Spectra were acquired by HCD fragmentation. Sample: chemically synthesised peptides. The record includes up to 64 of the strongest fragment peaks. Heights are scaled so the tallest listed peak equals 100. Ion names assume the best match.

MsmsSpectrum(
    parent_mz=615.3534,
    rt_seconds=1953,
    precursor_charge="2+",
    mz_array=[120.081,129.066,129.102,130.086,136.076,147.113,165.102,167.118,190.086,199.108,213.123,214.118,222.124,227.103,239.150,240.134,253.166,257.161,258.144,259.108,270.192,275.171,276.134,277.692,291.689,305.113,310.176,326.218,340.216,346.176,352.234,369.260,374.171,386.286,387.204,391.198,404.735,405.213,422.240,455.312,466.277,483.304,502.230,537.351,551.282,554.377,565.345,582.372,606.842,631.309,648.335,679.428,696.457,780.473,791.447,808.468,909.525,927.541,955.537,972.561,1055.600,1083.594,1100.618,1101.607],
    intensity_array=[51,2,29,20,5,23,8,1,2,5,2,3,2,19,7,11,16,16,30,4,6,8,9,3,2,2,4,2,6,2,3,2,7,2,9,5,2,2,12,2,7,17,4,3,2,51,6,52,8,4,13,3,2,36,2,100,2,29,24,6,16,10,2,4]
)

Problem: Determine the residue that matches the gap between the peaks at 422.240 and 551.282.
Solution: The separation is 129.042, consistent with glutamate (E) at residue mass 129.043.

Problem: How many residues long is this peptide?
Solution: It contains 10 residues.

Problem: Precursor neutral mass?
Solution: First m/z − 1.00728, then × 2: 1228.692 Da.

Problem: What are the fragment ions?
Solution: 147.113 [y1+]; 275.171 [y2+]; 422.240 [y3+]; 551.282 [y4+]; 648.335 [y5+]; 270.192 [b2+]; 369.260 [b3+]; 483.304 [b4+]; 582.372 [b5+]; 291.689 [b5++]; 679.428 [b6+]; 340.216 [b6++]; 808.468 [b7+]; 404.735 [b7++]; 955.537 [b8+]; 1083.594 [b9+]; 129.102 [y1-H2O+]; 130.086 [y1-NH3+]; 257.161 [y2-H2O+]; 258.144 [y2-NH3+]; 405.213 [y3-NH3+]; 631.309 [y5-NH3+]; 253.166 [b2-NH3+]; 352.234 [b3-NH3+]; 466.277 [b4-NH3+]; 565.345 [b5-NH3+]; 791.447 [b7-NH3+]; 455.312 [a4+]; 554.377 [a5+]; 780.473 [a7+]; 927.541 [a8+]; 1055.600 [a9+]; 606.842 [prec-NH3++]; 199.108 [int. PE-CO]; 214.118 [int. VN]; 227.103 [int. PE]; 276.134 [int. FQ]; 374.171 [int. PEF]; 502.230 [int. PEFQ]; 120.081 [imm(F)]

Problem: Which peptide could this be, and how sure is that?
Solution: LRVNVPEFQK (very high, 99%)

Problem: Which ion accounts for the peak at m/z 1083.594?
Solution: The peak at m/z 1083.594 comes from b9+, that is, the first 9 residues (LRVNVPEFQ), charge 1+.

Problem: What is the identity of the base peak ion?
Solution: At m/z 808.468 the ion is b7+, which denotes the first 7 residues (LRVNVPE), charge 1+.

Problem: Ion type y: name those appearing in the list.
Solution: y1, y2, y3, y4 and y5.